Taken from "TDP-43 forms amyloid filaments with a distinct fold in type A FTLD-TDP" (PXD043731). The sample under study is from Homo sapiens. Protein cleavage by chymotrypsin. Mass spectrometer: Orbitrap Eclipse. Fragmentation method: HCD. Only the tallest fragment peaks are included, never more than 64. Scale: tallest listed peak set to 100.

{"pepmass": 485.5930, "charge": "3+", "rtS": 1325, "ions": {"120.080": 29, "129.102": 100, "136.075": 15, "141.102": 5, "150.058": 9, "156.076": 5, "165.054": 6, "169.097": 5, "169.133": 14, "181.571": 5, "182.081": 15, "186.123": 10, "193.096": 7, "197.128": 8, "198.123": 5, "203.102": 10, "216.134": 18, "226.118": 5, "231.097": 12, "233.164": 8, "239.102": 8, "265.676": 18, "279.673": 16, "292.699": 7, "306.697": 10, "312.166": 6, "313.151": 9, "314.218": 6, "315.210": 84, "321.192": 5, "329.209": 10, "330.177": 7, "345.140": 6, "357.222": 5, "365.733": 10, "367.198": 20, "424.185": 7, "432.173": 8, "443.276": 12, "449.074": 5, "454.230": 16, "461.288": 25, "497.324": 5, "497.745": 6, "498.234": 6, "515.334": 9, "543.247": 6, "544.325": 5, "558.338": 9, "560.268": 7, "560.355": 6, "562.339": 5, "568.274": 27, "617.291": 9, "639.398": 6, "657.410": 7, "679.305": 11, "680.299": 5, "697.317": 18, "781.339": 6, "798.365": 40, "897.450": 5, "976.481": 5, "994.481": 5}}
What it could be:
  GKKFPVTENSKGY [0.99]
Mods: none
Calculated monoisotopic mass: 1453.7565 Da
Precursor error: +0.4 ppm
Explained intensity: 53%
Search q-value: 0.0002
Source protein: Nicotinamide phosphoribosyltransferase (NAMPT, P43490)
Location: 329-341
Species: Homo sapiens
Precursor neutral mass: 1453.757 Da
Stretches of unproven order: G1-K2
Peak identities: 182.081: y1 | 239.102: y2 | 367.198: y3 | 454.230: y4 | 568.274: y5 | 697.317: y6 | 798.365: y7 | 994.481: y9 | 497.745: y9++ | 186.123: b2 | 314.218: b3 | 461.288: b4 | 558.338: b5 | 279.673: b5++ | 657.410: b6 | 329.209: b6++ | 679.305: y6-H2O | 680.299: y6-NH3 | 781.339: y7-NH3 | 976.481: y9-H2O | 169.097: b2-NH3 | 443.276: b4-H2O | 639.398: b6-H2O | 169.133: internal-PV-CO | 197.128: internal-PV | 198.123: internal-SK-H2O | 203.102: internal-TE-CO | 216.134: internal-SK | 231.097: internal-TE | 312.166: internal-NSK-H2O | 330.177: internal-NSK | 345.140: internal-TEN | 432.173: internal-TENS | 120.080: imm. F | 136.075: imm. Y